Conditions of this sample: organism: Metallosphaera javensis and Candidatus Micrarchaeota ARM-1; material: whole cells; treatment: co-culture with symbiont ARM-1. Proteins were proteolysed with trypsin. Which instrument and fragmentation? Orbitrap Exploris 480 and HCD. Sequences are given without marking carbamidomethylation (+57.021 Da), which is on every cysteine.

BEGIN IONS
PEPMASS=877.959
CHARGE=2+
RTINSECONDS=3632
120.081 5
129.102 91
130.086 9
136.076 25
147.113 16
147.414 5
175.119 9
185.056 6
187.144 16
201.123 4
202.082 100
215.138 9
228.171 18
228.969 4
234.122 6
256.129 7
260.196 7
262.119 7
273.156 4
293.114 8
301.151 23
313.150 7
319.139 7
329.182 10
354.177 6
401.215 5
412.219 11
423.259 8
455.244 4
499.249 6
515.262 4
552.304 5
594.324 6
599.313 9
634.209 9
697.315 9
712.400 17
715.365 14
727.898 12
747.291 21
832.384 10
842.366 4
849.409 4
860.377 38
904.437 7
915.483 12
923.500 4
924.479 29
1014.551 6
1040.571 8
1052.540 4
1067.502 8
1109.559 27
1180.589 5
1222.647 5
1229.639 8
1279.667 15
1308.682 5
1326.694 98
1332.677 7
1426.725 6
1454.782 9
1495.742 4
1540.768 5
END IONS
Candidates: {"TINFGIGQPDLPTPQ[+0.9840]R": "strong"}
Mods: deamidation on Q15
Formula: C78H123N21O25
Matched intensity: 20%
Bonds covered: 11 of 15
Fragment matches: [(120.081, "imm. F"), (175.119, "y(1)"), (187.144, "a(2)"), (215.138, "b(2)"), (329.182, "b(3)"), (401.215, "y(3)"), (515.262, "b(5)-H2O"), (599.313, "y(5)"), (712.400, "y(6)"), (924.479, "y(8)"), (1052.540, "y(9)"), (1109.559, "y(10)"), (1222.647, "y(11)"), (1279.667, "y(12)"), (1426.725, "y(13)"), (1540.768, "y(14)")]